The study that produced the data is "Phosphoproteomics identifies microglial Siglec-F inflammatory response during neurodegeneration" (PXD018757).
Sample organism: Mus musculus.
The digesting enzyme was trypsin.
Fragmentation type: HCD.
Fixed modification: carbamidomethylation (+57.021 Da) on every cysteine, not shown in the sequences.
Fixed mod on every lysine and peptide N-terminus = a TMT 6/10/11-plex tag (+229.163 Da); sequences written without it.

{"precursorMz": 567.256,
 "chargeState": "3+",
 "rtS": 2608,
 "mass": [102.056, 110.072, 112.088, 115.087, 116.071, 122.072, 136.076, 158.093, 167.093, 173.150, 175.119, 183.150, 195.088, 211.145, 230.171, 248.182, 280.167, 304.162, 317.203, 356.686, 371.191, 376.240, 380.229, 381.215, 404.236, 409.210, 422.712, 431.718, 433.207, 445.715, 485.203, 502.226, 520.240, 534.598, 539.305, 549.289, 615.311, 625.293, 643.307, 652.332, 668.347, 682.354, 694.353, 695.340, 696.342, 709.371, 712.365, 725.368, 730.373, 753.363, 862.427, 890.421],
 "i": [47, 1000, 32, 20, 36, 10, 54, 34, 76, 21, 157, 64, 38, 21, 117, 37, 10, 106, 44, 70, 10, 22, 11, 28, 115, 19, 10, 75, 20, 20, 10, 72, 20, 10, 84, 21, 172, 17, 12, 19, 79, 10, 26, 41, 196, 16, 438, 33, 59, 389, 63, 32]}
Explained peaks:
110.072	imm H
712.365	y6-H3PO4
753.363	b5
696.342	b4
615.311	y5-H3PO4
175.119	y1
230.171	intact tag
404.236	b2
304.162	y2
539.305	a3
668.347	a4
167.093	internal-GH-CO
502.226	y4-H3PO4
356.686	y6-H3PO4²⁺
183.150	internal-PL-CO
862.427	a6
136.076	imm Y
102.056	imm E
317.203	b1
195.088	internal-GH
158.093	y1-NH3
725.368	a5
112.088	imm R-NH3
890.421	b6
376.240	a2
211.145	internal-PL
549.289	b3-H2O
433.207	y3
445.715	b6²⁺
534.598	precursor-H3PO4³⁺
Potential peptides: {"SSYEGHPLS[+79.9663]EER": "99%"}
Molecular formula: C66[13C]4H108N18[15N]O28P
Intensity explained: 88%
Bonds covered: 8 of 11
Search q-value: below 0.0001
Measured neutral mass: 1698.746 Da